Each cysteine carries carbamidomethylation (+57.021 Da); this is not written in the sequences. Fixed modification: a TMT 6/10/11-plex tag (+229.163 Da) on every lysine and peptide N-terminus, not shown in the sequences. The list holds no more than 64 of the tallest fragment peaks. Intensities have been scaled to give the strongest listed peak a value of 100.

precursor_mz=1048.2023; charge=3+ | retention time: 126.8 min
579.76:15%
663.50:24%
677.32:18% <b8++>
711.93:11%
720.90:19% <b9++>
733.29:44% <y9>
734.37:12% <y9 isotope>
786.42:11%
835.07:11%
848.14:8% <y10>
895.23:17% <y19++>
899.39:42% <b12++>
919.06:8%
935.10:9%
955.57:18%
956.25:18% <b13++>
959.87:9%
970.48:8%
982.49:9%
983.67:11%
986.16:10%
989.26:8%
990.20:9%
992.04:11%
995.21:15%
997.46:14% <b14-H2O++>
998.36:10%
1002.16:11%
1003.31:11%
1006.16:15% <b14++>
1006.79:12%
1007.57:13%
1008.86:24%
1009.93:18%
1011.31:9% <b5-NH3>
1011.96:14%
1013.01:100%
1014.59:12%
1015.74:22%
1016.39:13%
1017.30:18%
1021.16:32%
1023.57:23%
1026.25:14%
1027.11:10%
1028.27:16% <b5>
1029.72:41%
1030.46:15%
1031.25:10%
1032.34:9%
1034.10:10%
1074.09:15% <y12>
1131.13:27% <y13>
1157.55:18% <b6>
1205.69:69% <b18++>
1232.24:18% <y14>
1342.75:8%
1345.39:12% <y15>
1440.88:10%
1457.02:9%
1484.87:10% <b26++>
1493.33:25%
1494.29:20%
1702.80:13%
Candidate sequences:
- GPTWKEPVSPMELTGPEDGAASSGAGR (0.90)
Mods: only the fixed ones; Error: +1.4 ppm; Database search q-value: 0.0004; Source protein: Lysine-specific demethylase 4B (KDM4B, O94953); Residues whose order the peaks leave open: G1-K5, P7-V8, P10-E12, P16-E17, G19-G26

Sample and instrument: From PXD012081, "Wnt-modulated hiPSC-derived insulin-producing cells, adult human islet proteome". The sample was obtained from Homo sapiens. Recorded for this sample: run type: fraction series; material: hiPSC-derived pancreatic endocrine cells and adult pancreatic islets (mixed in TMT pool); extract: basic pH reversed-phase peptide fraction. Protein digestion was performed with trypsin. Precursors were fragmented using CID; instrument: Orbitrap Fusion. Fragment masses are of low resolution, good to about 0.5 m/z.